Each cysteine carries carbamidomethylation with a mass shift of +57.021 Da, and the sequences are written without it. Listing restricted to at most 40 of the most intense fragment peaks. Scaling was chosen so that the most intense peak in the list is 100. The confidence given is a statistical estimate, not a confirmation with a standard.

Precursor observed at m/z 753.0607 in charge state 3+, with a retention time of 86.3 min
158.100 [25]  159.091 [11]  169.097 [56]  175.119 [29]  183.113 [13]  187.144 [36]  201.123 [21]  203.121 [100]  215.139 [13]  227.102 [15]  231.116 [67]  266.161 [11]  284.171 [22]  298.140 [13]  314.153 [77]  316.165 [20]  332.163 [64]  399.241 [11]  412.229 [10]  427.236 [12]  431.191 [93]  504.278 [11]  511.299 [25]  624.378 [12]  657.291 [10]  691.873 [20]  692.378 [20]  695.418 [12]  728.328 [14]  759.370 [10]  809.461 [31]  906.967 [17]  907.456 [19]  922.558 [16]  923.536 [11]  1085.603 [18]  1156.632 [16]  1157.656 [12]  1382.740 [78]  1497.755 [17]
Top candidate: MVTLPAFDPEAYLNAIVQHK
Posterior probability: 99%
PTMs: none | Calculated monoisotopic mass: 2256.1613 Da | Share of listed intensity explained: 83% | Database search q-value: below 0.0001 | Residues the ladder does not order: M1-V2, P5-F7, P9-A11, Y12-L13, H19-K20
Annotation:
158.100 [25](unknown)  159.091 [11](unknown)  169.097 [56](int(PA))  175.119 [29](unknown)  183.113 [13](int(VT-18))  187.144 [36](int(TL-28))  201.123 [21](int(VT))  203.121 [100](a2)  215.139 [13](int(TL))  227.102 [15](int(PE))  231.116 [67](b2)  266.161 [11](y2-18)  284.171 [22](y2)  298.140 [13](int(PEA))  314.153 [77](b3-18)  316.165 [20](int(PAF))  332.163 [64](b3)  399.241 [11](unknown)  412.229 [10](y3)  427.236 [12](b4-18)  431.191 [93](int(PAFD))  504.278 [11](unknown)  511.299 [25](y4)  624.378 [12](y5)  657.291 [10](int(PAFDPE))  691.873 [20](y12^2)  692.378 [20](y12^2+i)  695.418 [12](y6)  728.328 [14](unknown)  759.370 [10](unknown)  809.461 [31](y7)  906.967 [17](y16^2)  907.456 [19](unknown)  922.558 [16](unknown)  923.536 [11](unknown)  1085.603 [18](y9)  1156.632 [16](unknown)  1157.656 [12](unknown)  1382.740 [78](y12)  1497.755 [17](y13)

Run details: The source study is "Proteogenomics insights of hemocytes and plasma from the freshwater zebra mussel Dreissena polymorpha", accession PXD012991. Derived from Dreissena polymorpha. enzyme=trypsin. The instrument used was Q Exactive.